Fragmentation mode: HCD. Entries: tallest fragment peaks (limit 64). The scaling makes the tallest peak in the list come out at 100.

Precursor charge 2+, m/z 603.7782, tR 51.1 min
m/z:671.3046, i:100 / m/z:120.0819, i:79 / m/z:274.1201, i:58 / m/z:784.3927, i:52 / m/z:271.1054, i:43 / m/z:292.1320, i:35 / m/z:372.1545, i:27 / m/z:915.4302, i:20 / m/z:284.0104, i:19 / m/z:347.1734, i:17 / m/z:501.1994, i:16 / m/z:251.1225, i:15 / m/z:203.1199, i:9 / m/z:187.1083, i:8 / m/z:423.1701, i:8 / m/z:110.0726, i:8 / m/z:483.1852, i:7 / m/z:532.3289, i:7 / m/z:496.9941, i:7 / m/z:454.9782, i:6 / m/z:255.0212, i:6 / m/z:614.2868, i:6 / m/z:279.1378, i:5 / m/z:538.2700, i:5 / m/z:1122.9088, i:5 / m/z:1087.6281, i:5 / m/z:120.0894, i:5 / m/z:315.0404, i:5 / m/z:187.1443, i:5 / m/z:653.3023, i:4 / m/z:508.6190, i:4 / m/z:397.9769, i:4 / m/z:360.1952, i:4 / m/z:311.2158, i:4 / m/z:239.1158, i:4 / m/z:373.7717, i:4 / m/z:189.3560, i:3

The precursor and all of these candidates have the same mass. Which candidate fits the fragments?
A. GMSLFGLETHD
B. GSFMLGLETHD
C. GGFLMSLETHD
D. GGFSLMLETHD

B
Count of matched b and y ions: 5 for A, 9 for B, 4 for C and 4 for D.

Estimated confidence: 99%
Matched peaks: 271.1054 y2 | 372.1545 y3 | 501.1994 y4 | 614.2868 y5 | 671.3046 y6 | 784.3927 y7 | 915.4302 y8 | 292.1320 b3 | 423.1701 b4 | 483.1852 y4-H2O | 653.3023 y6-H2O | 274.1201 b3-H2O | 239.1158 internal TH | 110.0726 Imm-H | 120.0819 Imm-F